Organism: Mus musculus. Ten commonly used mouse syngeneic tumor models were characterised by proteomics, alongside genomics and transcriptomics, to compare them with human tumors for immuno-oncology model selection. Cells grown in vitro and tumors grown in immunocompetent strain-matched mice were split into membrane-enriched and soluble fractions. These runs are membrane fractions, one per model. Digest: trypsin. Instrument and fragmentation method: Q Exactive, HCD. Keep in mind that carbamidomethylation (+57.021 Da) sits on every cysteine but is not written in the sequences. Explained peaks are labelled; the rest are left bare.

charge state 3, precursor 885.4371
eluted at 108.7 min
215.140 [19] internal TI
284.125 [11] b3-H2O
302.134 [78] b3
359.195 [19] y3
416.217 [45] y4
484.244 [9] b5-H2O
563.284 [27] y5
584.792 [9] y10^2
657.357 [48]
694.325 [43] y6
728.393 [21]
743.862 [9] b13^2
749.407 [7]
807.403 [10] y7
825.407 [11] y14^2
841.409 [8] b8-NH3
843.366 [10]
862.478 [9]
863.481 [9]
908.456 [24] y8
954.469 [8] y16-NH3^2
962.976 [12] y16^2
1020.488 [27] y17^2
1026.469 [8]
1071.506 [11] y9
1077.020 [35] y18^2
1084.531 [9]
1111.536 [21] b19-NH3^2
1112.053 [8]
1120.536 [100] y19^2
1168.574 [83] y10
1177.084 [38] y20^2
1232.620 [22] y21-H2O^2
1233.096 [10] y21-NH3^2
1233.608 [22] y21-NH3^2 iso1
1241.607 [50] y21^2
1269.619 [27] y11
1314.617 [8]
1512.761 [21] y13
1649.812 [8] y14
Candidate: TAELSLDQFHDKTPYTIMFGPDK
Confidence: 99%
PTMs: none; Formula: C120H180N28O38S; Precursor error: +6.0 ppm; Matched intensity: 86%; Bonds covered: 17 of 22; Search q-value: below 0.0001; Taxon: Mus musculus